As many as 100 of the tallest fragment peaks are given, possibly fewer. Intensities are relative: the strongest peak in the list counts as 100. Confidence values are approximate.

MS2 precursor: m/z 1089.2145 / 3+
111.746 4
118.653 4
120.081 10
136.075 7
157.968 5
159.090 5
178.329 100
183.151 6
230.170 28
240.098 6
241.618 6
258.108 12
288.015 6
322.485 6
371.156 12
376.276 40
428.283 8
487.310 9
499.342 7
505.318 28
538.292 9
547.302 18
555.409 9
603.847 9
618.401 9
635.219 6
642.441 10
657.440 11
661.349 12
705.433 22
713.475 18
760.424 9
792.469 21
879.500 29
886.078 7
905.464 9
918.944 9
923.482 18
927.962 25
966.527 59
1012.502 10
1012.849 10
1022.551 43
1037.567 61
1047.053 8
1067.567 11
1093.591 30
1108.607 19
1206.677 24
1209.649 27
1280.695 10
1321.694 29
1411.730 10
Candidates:
1) EK(+229.16)LC(+57.02)YVALDFEQEMATAASSSSLEK(+229.16), highly likely
2) K(+229.16)ELC(+57.02)YVALDFEQEMATAASSSSLEK(+229.16), less likely
Modifications: a TMT 6/10/11-plex tag on K2, carbamidomethylation on C4 and a TMT 6/10/11-plex tag on K25; Precursor mass error: -2.5 ppm; Share of listed intensity explained: 71%; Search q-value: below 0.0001; Observed mass: 3264.622 Da
Fragment matches under the best match:
120.081 → immonium F
136.075 → immonium Y
230.170 → cleaved tag
240.098 → internal-EQ-H2O
258.108 → internal-EQ
376.276 → y1+
487.310 → b2+
505.318 → y2+
538.292 → b7-H2O++
547.302 → b7++
603.847 → b8++
618.401 → y3+
661.349 → b9++
705.433 → y4+
760.424 → b4+
792.469 → y5+
879.500 → y6+
905.464 → b5-H2O+
918.944 → b13-H2O++
923.482 → b5+
927.962 → b13++
966.527 → y7+
1022.551 → b6+
1037.567 → y8+
1093.591 → b7+
1108.607 → y9+
1206.677 → b8+
1209.649 → y10+
1280.695 → y11+
1321.694 → b9+
1411.730 → y12+

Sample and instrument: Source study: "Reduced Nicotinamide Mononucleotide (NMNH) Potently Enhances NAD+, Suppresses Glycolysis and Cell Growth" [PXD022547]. Sample: Homo sapiens. Cleaved with trypsin. Peptides were fragmented with HCD and the spectra were recorded on Orbitrap Fusion Lumos.